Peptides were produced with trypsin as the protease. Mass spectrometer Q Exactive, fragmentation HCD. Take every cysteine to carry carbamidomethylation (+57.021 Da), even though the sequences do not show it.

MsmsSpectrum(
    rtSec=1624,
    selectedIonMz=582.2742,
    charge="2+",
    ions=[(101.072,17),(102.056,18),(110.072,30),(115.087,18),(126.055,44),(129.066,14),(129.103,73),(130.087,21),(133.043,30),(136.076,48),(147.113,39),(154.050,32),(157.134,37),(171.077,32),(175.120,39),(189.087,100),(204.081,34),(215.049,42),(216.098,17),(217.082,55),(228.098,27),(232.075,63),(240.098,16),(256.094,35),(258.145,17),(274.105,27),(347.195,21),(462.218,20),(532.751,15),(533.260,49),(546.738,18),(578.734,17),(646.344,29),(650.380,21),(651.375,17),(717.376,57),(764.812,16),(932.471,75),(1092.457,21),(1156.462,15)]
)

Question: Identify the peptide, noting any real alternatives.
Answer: ACSQALADAEK (prob. 0.99)

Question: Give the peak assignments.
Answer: 147.113 (y1) | 347.195 (y3) | 462.218 (y4) | 533.260 (y5) | 646.344 (y6) | 717.376 (y7) | 932.471 (y9) | 232.075 (b2) | 129.103 (y1-H2O) | 130.087 (y1-NH3) | 258.145 (y2-H2O) | 204.081 (a2) | 101.072 (imm. Q) | 102.056 (imm. E) | 133.043 (imm. C(cam))